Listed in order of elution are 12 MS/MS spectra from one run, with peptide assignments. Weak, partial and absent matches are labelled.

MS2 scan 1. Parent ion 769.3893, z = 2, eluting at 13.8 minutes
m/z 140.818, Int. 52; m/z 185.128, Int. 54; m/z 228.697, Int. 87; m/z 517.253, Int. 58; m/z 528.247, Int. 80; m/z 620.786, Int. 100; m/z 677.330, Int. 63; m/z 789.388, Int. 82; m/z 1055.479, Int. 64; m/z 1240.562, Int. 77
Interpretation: IAIGGAHESSGQASPR (confidence 90%)
Chemical formula: C63H104N22O23
Mass error: -0.3 ppm
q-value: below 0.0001
Source protein: PhoH-like protein (phoH, A0A0H3C556)
Ions assigned: 185.128 = b2, 528.247 = y10++, 620.786 = y13++, 677.330 = y14++, 789.388 = y8, 1055.479 = y10, 1240.562 = y13

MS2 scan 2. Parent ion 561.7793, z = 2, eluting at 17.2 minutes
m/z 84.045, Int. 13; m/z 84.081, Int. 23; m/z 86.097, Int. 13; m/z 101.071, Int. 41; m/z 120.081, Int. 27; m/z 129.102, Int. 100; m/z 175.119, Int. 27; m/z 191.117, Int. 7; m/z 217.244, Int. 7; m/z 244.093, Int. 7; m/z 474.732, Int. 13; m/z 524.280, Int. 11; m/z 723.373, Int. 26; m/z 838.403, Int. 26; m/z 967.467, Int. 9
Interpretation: GVQDAQTFTR (confidence 90%)
Chemical formula: C47H75N15O17
Mass error: -2.2 ppm
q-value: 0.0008
Source protein: Methionyl-tRNA formyltransferase (fmt, B8GYF1)
Ions assigned: 84.045 = Q-NH3 immonium, 101.071 = Q immonium, 120.081 = F immonium, 129.102 = a2, 175.119 = y1, 244.093 = int QD, 474.732 = y8-H2O++, 524.280 = y4, 723.373 = y6, 838.403 = y7

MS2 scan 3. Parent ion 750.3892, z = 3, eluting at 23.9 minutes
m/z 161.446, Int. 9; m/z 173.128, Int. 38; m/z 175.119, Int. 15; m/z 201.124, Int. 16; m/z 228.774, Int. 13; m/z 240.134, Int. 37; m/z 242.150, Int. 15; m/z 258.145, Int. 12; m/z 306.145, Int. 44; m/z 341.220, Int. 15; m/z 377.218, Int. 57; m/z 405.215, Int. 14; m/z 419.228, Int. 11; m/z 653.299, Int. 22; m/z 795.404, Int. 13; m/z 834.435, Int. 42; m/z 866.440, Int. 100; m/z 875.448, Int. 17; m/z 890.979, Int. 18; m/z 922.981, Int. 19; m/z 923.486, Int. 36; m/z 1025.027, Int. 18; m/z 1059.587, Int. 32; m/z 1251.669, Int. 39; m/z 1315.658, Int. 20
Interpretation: VTGFLGSGSKPM(ox)PVSEKEVQR (confidence 90%)
Chemical formula: C97H161N27O32S
Mass error: -2.8 ppm
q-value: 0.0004
Source protein: Transcription termination/antitermination protein NusG (nusG, A0A0H3CCY8)
Ions assigned: 173.128 = a2, 175.119 = y1, 201.124 = b2, 240.134 = b3-H2O, 258.145 = b3, 306.145 = int TGF, 377.218 = a4, 405.215 = b4, 419.228 = int TGFL, 834.435 = y16-CH4SO++, 866.440 = y16++, 890.979 = y17-CH4SO++, 922.981 = y17++, 923.486 = y17++ M+1, 1025.027 = y19++, 1251.669 = y11-CH4SO, 1315.658 = y11

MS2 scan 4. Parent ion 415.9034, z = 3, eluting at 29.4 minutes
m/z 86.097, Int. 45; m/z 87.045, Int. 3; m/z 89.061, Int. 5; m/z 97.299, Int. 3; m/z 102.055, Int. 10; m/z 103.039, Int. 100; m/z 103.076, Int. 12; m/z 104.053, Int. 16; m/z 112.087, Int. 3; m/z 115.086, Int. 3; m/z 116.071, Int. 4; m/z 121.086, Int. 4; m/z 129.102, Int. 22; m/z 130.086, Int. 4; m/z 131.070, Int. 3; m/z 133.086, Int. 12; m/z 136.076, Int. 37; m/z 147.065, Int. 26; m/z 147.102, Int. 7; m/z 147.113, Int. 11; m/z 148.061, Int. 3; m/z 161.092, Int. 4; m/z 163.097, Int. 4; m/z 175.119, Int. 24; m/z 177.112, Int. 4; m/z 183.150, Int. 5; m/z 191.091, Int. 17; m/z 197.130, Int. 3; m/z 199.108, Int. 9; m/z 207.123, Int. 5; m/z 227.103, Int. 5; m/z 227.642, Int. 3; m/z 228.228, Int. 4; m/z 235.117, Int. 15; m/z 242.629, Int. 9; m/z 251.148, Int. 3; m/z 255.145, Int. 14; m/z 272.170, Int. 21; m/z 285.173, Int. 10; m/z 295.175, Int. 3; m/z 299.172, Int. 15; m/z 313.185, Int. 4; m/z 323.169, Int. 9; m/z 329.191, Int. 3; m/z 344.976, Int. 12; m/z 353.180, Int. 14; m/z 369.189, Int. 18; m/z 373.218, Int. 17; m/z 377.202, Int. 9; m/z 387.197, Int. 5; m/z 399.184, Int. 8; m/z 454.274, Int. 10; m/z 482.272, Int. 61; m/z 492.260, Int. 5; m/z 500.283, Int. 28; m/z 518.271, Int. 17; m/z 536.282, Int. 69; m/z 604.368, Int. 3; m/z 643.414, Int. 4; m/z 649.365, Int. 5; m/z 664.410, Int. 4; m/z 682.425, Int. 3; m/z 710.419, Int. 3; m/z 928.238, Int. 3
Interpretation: ETRLPIYTPR (confidence 99%)
Chemical formula: C56H92N16O16
Mass error: +0.5 ppm
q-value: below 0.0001
Source protein: LasT-family rRNA methylase (CCNA_02605, A0A0H3CB27)
Ions assigned: 86.097 = L/I immonium, 102.055 = a1, 112.087 = R-NH3 immonium, 136.076 = Y immonium, 175.119 = y1, 199.108 = int TP, 255.145 = y2-NH3, 272.170 = y2, 299.172 = b5++, 369.189 = b3-H2O, 373.218 = y3, 387.197 = b3, 482.272 = b4-H2O, 500.283 = b4, 518.271 = y4-H2O, 536.282 = y4, 649.365 = y5, 682.425 = a6, 710.419 = b6

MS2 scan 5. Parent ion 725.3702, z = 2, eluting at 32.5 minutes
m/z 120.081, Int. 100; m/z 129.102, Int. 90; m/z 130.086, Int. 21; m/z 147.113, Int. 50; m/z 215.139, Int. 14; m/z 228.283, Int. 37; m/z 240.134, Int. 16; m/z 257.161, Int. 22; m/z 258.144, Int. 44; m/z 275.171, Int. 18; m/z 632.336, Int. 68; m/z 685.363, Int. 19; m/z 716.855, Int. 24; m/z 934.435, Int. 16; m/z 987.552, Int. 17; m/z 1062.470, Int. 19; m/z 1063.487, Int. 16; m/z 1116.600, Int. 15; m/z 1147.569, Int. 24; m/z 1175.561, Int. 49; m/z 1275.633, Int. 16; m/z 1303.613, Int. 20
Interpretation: ADFESLRDQLQK (confidence 99%)
Chemical formula: C62H100N18O22
Mass error: -0.1 ppm
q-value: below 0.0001
Source protein: Flagellin FljL (fljL, P18914)
Ions assigned: 120.081 = F immonium, 129.102 = y1-H2O, 130.086 = y1-NH3, 147.113 = y1, 257.161 = y2-H2O, 258.144 = y2-NH3, 275.171 = y2, 632.336 = y10++, 716.855 = prec-NH3++, 934.435 = b8, 987.552 = y8, 1062.470 = b9, 1116.600 = y9, 1147.569 = a10, 1175.561 = b10, 1275.633 = a11, 1303.613 = b11

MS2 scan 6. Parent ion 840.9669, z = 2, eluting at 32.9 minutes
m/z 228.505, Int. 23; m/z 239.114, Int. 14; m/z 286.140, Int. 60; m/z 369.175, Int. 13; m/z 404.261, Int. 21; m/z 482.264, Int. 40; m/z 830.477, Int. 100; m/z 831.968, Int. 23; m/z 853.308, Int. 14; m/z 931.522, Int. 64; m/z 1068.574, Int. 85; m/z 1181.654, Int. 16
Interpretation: ADVITLHTPLTDKTR (confidence 90%)
Chemical formula: C73H125N21O24
Mass error: -0.8 ppm
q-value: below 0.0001
Source protein: D-3-phosphoglycerate dehydrogenase (CCNA_03322, A0A0H3CCT7)
Ions assigned: 239.114 = int HT, 286.140 = b3, 404.261 = y3, 482.264 = b5-H2O, 830.477 = y7, 831.968 = prec-H2O++, 931.522 = y8, 1068.574 = y9, 1181.654 = y10

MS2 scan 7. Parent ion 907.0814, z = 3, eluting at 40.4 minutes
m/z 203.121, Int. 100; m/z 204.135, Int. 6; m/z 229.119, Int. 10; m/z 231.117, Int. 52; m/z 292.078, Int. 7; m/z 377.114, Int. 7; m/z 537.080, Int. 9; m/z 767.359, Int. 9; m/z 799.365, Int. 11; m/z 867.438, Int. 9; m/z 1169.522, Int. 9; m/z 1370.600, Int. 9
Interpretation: MVLDTC(cam)MATVGAVSNPDHM(ox)NQNLGK (confidence 60%)
Ions assigned: 203.121 = a2, 204.135 = y2, 229.119 = int LD, 231.117 = b2, 292.078 = int C(cam)M, 799.365 = y15++, 1169.522 = y10, 1370.600 = y12

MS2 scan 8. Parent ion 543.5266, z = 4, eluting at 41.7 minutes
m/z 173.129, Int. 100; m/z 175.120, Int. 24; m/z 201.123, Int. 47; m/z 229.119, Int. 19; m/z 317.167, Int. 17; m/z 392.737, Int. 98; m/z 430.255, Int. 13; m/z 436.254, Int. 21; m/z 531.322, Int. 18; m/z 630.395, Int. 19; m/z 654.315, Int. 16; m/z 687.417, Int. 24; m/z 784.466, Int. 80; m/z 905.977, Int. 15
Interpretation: LSC(cam)ANWAHAFAASPGVDKLR (confidence 90%)
Chemical formula: C96H147N29O27S
Mass error: +1.4 ppm
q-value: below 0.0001
Source protein: Phosphogluconate dehydratase (edd, A0A0H3CB86)
Ions assigned: 173.129 = a2, 175.120 = y1, 201.123 = b2, 392.737 = y7++, 436.254 = y8++, 531.322 = y4, 630.395 = y5, 687.417 = y6, 784.466 = y7, 905.977 = y17++

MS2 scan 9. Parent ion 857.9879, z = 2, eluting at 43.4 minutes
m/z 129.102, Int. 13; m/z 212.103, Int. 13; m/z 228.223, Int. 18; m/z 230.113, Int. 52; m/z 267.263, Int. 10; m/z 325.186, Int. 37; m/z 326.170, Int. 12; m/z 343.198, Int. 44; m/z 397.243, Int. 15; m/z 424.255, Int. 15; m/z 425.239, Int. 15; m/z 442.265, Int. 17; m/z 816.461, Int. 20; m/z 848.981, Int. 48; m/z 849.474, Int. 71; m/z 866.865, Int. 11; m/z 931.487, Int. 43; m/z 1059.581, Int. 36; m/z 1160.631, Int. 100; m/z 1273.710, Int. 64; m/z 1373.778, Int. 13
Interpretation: QTLVLTKDAVEAISAR (confidence 90%)
Chemical formula: C74H131N21O25
Mass error: -0.7 ppm
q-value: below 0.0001
Source protein: Large ribosomal subunit protein uL4 (rplD, B8H4D5)
Ions assigned: 212.103 = b2-H2O, 230.113 = b2, 325.186 = b3-H2O, 326.170 = b3-NH3, 343.198 = b3, 424.255 = b4-H2O, 425.239 = b4-NH3, 442.265 = b4, 816.461 = y8, 848.981 = prec-H2O++, 849.474 = prec-NH3++, 931.487 = y9, 1059.581 = y10, 1160.631 = y11, 1273.710 = y12

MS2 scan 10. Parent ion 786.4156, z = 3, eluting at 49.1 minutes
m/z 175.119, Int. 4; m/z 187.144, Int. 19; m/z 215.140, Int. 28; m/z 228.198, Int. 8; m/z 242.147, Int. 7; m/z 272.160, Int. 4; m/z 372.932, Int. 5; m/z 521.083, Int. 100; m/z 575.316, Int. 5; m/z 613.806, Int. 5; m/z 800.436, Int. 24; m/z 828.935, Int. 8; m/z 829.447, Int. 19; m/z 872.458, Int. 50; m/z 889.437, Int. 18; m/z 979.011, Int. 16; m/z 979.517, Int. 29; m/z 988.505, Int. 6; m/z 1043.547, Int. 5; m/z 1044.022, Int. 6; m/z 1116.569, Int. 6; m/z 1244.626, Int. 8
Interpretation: SALEGGVSGPPENVLFVATSNRR (confidence 90%)
Chemical formula: C101H165N31O34
Mass error: +4.9 ppm
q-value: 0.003
Source protein: ATP-dependent protease subunit (CCNA_02072, A0A0H3C846)
Ions assigned: 175.119 = y1, 272.160 = b3, 800.436 = y14++, 828.935 = y15++, 872.458 = y16++, 979.011 = y19++, 979.517 = y19++ M+1, 1043.547 = y20++
Looks chimeric with: TIIQQVNAELTGER (2+, m/z 786.42): 215.140 = b2, 575.316 = y5, 889.437 = y8, 988.505 = y9, 1116.569 = y10, 1244.626 = y11

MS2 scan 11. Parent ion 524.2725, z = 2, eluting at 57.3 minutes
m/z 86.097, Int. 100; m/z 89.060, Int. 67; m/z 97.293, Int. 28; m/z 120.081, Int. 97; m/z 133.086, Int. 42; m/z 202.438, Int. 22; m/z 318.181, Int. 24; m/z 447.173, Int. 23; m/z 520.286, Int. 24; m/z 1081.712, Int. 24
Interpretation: GLFLVAPSED (confidence 60%)
Ions assigned: 86.097 = L/I immonium, 120.081 = F immonium, 318.181 = b3, 447.173 = y4

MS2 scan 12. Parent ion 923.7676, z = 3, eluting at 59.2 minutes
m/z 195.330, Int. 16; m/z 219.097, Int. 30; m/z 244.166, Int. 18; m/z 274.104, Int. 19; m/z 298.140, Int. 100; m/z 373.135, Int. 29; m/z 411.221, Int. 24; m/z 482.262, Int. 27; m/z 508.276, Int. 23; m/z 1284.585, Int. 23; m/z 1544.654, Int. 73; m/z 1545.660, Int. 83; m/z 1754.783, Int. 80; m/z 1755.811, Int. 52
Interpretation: DEQLAQQREDAMEPLPAEIALSDAE (confidence 60%)
Ions assigned: 219.097 = y2, 274.104 = int SDA, 298.140 = int PAE, 373.135 = b3, 411.221 = int LPAE, 482.262 = int PAEIA, 508.276 = int PLPAE, 1284.585 = b11, 1544.654 = b13, 1545.660 = b13 M+1, 1754.783 = b15

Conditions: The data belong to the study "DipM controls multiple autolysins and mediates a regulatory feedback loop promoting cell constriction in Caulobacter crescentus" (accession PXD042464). This one is from Caulobacter vibrioides. Recorded for this sample: strain: NA1000 derivative; material: cells; extract: anti-FLAG co-immunoprecipitation after formaldehyde crosslinking. Digestion protease: trypsin. Fragmentation was carried out by HCD, with Q Exactive Plus as the instrument.